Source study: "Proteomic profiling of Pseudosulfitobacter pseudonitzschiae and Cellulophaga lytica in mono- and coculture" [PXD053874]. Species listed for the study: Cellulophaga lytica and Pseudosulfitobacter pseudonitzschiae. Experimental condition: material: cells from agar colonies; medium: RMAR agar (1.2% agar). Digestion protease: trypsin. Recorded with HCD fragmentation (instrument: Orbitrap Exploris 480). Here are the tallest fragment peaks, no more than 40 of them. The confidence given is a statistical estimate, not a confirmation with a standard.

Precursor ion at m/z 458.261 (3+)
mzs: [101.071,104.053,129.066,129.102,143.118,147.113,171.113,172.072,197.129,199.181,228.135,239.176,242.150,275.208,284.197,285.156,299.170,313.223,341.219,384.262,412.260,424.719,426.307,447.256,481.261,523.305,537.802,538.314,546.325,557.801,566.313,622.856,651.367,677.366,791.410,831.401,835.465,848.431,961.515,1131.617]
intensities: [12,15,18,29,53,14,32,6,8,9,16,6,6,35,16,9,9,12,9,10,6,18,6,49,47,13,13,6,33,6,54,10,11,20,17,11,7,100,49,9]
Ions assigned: y(1) (147.11); y(2) (275.21); y(4) (447.26); y(5) (546.33); y(6) (677.37); y(7) (791.41); y(8) (848.43); y(8)^2+ (424.72); y(9) (961.52); y(9)^2+ (481.26); y(10)^2+ (537.80); y(11) (1131.62); y(11)^2+ (566.31); y(12)^2+ (622.86); y(13)^2+ (651.37); b(2) (129.07); b(3) (242.15); b(4) (299.17); b(5) (412.26); y(1)-18 (129.10); y(8)-17 (831.40); y(11)-17^2+ (557.80); a(2) (101.07); a(5) (384.26); int(GL-28) (143.12); int(GL) (171.11); int(GN) (172.07); int(GLG) (228.14); int(LGL) (284.20); int(LGN) (285.16); int(GLGL) (341.22); imm M (104.05)
Leading candidate: AGLGLLGNMVGDKK (confidence 0.99)
Modifications: none
Monoisotopic mass: 1371.7544 Da
Share of listed intensity explained: 92%
Bond coverage: 12 of 13
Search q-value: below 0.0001
Source protein: D-lactate dehydrogenase (Cytochrome) (Celly_2821, F0RBI8)
Protein positions: 386-399
Species: Cellulophaga lytica
Precursor neutral mass: 1371.761 Da
Residues whose order the peaks leave open: G11-D12